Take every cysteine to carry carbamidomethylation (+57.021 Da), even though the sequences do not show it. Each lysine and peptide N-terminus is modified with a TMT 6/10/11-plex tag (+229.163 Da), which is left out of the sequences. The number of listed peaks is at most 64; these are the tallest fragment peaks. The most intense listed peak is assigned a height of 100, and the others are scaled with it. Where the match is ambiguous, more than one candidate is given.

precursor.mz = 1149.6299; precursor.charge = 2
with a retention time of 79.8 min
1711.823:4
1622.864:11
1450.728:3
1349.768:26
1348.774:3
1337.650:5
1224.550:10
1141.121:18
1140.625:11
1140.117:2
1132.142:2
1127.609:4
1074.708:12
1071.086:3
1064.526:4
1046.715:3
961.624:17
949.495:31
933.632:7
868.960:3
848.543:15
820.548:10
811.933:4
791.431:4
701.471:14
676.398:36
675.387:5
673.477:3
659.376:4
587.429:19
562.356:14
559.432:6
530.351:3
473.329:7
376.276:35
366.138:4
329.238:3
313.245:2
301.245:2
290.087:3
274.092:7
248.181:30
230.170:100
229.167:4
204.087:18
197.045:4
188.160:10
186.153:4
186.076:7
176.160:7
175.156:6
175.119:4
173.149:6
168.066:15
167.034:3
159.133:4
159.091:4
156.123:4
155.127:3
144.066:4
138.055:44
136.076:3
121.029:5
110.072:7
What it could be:
- KNFLICDGTDNWK | almost certain, 99%
Modifications: only the fixed ones
Molecular formula: C95[13C]12H167N22[15N]3O28S
Theoretical neutral mass: 2297.2447 Da
Cleavages seen: 11 of 12
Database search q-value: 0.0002
From protein: C4b-binding protein alpha chain (C4BPA, Q28065)
Residues: 90-102
Taxon: Bos taurus
Precursor neutral mass: 2297.245 Da
Order not shown by the fragments: G8-T9
Assignments: y1 at 376.276, y2 at 562.356, y3 at 676.398, y4 at 791.431, y6 at 949.495, y7 at 1064.526, y8 at 1224.550, y10 at 1450.728, y12 at 1711.823, b1 at 587.429, b2 at 701.471, b3 at 848.543, b4 at 961.624, b5 at 1074.708, b7 at 1349.768, b7^2 at 675.387, b10 at 1622.864, b10^2 at 811.933, b11^2 at 868.960, y3-17 at 659.376, a1 at 559.432, a2 at 673.477, a3 at 820.548, a4 at 933.632, a5 at 1046.715, precursor-18^2 at 1140.625, precursor-17^2 at 1141.121, immonium W at 159.091, cleaved tag at 230.170

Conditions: The sample comes from Bos taurus. BCA protein assay; 35 µg protein reduced (DTT), alkylated (IAA), acetone-precipitated, trypsin-digested; TMT sixplex labelling with pooled internal standard; DDA LC-MS/MS on Q Exactive. The sample: material: serum. Peptides were generated by digestion with trypsin. Spectra from Q Exactive.